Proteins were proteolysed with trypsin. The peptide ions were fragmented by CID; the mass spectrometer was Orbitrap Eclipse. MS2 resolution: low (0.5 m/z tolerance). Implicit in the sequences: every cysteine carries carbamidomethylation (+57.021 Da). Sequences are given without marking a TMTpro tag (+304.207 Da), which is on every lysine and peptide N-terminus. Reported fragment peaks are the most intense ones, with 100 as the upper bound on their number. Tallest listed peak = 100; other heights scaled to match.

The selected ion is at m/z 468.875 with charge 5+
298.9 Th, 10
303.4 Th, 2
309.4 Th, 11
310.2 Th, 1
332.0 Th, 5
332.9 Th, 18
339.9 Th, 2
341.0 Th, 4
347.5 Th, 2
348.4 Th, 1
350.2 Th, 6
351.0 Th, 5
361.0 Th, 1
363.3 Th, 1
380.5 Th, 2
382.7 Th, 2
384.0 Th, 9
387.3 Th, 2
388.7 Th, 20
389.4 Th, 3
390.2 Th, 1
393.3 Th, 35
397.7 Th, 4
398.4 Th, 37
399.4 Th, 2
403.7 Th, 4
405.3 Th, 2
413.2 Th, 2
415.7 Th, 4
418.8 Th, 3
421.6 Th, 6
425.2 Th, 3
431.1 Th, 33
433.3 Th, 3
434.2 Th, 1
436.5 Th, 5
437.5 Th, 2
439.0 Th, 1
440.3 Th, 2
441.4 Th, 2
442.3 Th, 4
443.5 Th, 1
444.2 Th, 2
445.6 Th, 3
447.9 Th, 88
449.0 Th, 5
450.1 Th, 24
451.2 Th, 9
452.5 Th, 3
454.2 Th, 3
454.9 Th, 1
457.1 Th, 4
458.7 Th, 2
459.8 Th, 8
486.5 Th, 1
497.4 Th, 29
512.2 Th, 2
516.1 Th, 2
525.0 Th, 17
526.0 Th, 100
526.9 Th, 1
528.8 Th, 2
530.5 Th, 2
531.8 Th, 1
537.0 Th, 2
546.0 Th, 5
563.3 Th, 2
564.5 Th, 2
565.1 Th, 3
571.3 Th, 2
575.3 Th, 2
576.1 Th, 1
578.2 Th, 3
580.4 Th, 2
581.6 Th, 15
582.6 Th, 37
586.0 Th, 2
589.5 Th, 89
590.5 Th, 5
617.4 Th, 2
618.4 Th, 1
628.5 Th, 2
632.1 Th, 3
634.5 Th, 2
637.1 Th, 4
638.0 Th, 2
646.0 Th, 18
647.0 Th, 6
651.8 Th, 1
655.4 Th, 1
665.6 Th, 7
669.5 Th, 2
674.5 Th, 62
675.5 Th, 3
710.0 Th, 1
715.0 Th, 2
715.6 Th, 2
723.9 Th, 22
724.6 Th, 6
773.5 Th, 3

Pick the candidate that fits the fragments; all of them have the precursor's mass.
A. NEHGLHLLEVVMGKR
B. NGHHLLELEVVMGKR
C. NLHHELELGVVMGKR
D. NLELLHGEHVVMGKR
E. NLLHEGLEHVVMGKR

C - NLHHELELGVVMGKR.

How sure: almost certain
Peak assignments: 526.0 [y7++], 589.5 [b7++ or y2-H2O], 447.9 [y5++], 674.5 [b9++], 398.4 [y4++], 582.6 [y8++], 393.3 [b7+++], 431.1 [b8+++], 497.4 [y6++], 450.1 [b9+++], 723.9 [b10++], 388.7 [y8+++], 646.0 [b8++], 332.9 [y3++], 525.0 [b6++], 669.5 [b3]